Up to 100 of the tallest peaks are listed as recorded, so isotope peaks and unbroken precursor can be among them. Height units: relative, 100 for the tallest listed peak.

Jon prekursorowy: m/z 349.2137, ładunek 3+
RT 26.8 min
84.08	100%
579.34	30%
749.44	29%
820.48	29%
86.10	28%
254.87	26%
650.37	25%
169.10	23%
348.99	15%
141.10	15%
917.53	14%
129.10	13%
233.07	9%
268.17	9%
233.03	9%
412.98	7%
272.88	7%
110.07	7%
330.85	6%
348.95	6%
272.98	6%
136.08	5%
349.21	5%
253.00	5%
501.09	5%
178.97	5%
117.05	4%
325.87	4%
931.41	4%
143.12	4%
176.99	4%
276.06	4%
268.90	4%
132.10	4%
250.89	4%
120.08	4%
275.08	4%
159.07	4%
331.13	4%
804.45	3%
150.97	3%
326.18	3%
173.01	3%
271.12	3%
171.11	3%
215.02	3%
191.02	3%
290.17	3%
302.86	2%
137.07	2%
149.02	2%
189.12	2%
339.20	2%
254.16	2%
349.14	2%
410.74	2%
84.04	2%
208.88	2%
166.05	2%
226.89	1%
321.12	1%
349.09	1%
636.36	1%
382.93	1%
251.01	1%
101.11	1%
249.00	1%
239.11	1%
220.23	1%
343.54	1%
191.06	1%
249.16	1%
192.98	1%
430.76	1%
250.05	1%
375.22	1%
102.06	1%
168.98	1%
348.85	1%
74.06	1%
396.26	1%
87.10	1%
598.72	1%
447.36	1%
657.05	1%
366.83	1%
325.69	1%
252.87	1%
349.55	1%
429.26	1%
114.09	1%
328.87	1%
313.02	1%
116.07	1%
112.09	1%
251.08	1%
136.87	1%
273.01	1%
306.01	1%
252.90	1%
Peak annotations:
m/z 132.10: y1 +L
m/z 189.12: y2 +G
m/z 326.18: y3 +H
m/z 579.34: y5 +PR
m/z 290.17: y5++
m/z 650.37: y6 +A
m/z 325.69: y6++
m/z 749.44: y7 +V
m/z 375.22: y7++
m/z 820.48: y8 +A
m/z 410.74: y8++
m/z 917.53: y9 +P
m/z 396.26: b4
m/z 429.26: b8++
m/z 114.09: y1-H2O
m/z 171.11: y2-H2O
m/z 101.11: a1
m/z 343.54: p-NH3+++
m/z 349.21: p+++
m/z 268.17: int. PAV
m/z 339.20: int. PAVA
m/z 84.08: immonium K-NH3
m/z 86.10: immonium L/I
m/z 110.07: immonium H
m/z 112.09: immonium R-NH3
m/z 87.10: immonium L/I 13C
m/z 349.55: p+++ 13C
First choice: KPAVAPRHGL, 99%
PTMs: none | Elemental formula: C47H80N16O11 | Share of listed intensity explained: 52% | Bond coverage: 8 of 9 | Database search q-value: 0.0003 | Source protein: Protein PRRC2A (PRRC2A, P48634) | Species: Homo sapiens | Residues the ladder does not order: P6-R7

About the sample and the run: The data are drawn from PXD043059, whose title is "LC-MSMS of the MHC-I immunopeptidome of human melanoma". The biological material was derived from Homo sapiens. Conditions of this sample: extract: MHC class I immunoprecipitated peptides. Digestion protocol: none (no protease). For these measurements the instrument was orbitrap.